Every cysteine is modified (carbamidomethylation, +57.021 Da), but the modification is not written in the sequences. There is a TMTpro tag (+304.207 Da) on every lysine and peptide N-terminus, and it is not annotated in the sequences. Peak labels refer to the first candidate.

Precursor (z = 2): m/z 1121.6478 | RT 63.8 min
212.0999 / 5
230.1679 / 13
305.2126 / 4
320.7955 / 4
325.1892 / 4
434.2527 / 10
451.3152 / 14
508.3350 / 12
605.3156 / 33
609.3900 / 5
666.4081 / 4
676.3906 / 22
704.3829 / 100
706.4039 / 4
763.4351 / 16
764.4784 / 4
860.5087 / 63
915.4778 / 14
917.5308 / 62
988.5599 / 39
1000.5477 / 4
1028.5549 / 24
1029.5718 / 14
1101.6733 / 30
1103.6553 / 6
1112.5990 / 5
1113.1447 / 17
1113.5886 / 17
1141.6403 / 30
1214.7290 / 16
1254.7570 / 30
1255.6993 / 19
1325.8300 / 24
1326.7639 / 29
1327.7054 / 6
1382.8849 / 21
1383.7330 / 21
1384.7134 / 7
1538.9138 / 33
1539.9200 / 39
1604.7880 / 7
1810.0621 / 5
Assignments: 451.3152 y1 +K, 508.3350 y2 +G, 609.3900 y3 +T, 666.4081 y4 +G, 860.5087 y6 +PP, 917.5308 y7 +G, 988.5599 y8 +A, 1214.7290 y10 +II, 1538.9138 y13 +PNI, 434.2527 b1 +E, 605.3156 b3 +GN, 704.3829 b4 +V, 915.4778 b6 +PN, 1028.5549 b7 +I, 1141.6403 b8 +I, 676.3906 a4, 1113.1447 prec-NH3^2+, 212.0999 int. PN, 305.2126 cleaved tag, 1539.9200 y13 iso1
Peptide call: EGNVPNIIIAGPPGTGK
Confidence: 0.99
Modifications: only the fixed ones | Molecular formula: C88[13C]14H170N22[15N]4O29 | Monoisotopic mass: 2241.2978 Da | Explained intensity: 65% | Bonds covered: 13 of 16 | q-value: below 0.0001 | Residues the ladder does not order: G2-N3, P5-N6

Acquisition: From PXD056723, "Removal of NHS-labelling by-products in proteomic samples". Organisms in this study: Homo sapiens and Bos taurus. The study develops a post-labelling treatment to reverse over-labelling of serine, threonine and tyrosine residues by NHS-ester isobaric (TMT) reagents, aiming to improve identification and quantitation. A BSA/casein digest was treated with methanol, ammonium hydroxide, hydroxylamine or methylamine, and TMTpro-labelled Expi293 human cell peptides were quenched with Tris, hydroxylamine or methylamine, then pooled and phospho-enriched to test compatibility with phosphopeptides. The sample: strain: Expi293; material: cell line tryptic peptides; treatment: Tris quench. Digested with trypsin. Run on Orbitrap Ascend, fragmented with HCD.